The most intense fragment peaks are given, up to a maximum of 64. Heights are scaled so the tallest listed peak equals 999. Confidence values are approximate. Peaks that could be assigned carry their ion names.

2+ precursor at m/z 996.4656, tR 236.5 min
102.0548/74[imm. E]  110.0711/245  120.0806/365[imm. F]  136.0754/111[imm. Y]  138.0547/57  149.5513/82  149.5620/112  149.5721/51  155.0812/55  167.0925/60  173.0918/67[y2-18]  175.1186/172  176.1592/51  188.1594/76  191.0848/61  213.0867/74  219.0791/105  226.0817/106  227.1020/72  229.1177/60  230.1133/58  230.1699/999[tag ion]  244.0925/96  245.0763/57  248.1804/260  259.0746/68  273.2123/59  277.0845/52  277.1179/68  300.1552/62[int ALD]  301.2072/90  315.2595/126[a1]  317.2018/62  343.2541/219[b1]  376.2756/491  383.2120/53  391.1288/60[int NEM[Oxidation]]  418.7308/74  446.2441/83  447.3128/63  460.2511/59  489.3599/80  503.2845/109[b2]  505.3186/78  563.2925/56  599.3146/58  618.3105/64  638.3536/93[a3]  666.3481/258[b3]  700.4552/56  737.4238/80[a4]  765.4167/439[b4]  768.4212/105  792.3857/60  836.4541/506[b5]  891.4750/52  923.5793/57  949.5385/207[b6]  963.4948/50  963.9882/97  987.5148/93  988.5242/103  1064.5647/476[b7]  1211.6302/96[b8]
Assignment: [TMT6plex]-LC[Carbamidomethyl]YVALDFENEM[Oxidation]ATA
Reliability: 0.99
Other possibilities: none
Mods: a TMT 6/10/11-plex tag on the N-terminus, carbamidomethylation on C2 and oxidation on M12
Formula: C84[13C]4H135N18[15N]O29S2
Calculated mass: 1990.9219 Da
Intensity explained: 51%
Bonds covered: 8 of 14
Termini: one end was not made by the enzyme
Order not shown by the fragments: E9-A15

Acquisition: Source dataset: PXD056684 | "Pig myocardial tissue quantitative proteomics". The biological source of the sample is Sus scrofa domesticus. Conditions of this sample: strain: Large White; material: myocardial tissue. The proteins underwent trypsin digestion. The instrument in this experiment was Orbitrap Fusion; ions were fragmented by HCD.